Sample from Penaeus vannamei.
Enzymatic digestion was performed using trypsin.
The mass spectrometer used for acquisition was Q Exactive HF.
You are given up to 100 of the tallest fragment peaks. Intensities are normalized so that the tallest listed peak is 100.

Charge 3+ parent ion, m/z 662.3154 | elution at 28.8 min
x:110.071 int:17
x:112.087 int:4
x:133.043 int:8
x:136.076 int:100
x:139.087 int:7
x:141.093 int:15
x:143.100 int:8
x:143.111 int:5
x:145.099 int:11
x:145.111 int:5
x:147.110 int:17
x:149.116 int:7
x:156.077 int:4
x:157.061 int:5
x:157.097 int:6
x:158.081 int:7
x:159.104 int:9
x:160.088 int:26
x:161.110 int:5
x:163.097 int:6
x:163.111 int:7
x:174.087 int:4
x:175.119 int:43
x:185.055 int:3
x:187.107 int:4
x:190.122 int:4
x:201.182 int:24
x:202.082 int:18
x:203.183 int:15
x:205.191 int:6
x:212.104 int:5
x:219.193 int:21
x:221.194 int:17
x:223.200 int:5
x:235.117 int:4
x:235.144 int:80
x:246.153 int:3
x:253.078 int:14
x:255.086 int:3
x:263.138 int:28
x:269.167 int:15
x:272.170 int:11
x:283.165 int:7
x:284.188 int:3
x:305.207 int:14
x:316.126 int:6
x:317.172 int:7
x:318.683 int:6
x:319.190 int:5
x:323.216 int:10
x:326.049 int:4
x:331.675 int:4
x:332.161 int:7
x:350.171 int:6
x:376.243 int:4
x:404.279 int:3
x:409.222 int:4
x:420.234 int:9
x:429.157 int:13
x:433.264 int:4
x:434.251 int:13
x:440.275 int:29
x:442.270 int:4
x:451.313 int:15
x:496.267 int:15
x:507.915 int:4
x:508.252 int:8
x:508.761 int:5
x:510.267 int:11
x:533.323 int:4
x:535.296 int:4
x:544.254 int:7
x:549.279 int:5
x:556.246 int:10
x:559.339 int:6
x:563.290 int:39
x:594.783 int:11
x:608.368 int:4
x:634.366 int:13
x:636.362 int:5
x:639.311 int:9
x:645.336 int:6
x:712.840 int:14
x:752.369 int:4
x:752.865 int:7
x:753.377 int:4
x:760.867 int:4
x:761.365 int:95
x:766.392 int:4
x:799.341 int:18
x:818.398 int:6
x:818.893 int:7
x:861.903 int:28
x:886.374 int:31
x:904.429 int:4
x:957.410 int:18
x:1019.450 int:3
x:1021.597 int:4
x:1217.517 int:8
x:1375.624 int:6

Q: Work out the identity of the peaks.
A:
112.087 immonium R-17
133.043 immonium C(cam)
136.076 immonium Y
175.119 y_1
332.161 internal PYA
409.222 y_3
510.267 y_4
636.362 b_3-18
639.311 y_5
799.341 y_6
886.374 y_7
957.410 y_8
1217.517 y_10

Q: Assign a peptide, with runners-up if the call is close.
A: (itraq8)-YVSNPYASC(cam)ETYAR, 0.99

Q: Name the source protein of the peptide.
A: lysozyme (C7M84_005192, Q20AT0), residues 92 to 105.

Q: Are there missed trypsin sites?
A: Missed cleavages: none.

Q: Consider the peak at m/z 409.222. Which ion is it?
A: At m/z 409.222: y_3, corresponding to the last 3 residues (YAR), charge 1+.

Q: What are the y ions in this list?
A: y1, y3, y4, y5, y6, y7, y8 and y10.